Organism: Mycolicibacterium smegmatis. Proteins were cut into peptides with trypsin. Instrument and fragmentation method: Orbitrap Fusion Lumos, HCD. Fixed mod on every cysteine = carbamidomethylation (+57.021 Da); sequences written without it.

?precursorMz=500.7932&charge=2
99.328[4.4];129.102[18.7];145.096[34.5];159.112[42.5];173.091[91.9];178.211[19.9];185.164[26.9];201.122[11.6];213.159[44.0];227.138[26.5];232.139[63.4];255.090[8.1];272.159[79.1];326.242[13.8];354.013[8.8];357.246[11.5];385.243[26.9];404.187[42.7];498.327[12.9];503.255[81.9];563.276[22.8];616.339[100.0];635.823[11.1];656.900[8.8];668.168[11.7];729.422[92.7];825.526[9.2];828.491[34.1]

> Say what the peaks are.
232.139  y2 +GR
404.187  y4 +GD
503.255  y5 +V
616.339  y6 +I
729.422  y7 +L
828.491  y8 +V
173.091  b2 +TA
272.159  b3 +V
385.243  b4 +L
498.327  b5 +I
145.096  a2
357.246  a4
185.164  internal-VL-CO
213.159  internal-VL
326.242  internal-VLI

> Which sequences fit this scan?
1. TAVLIVGDGR: very high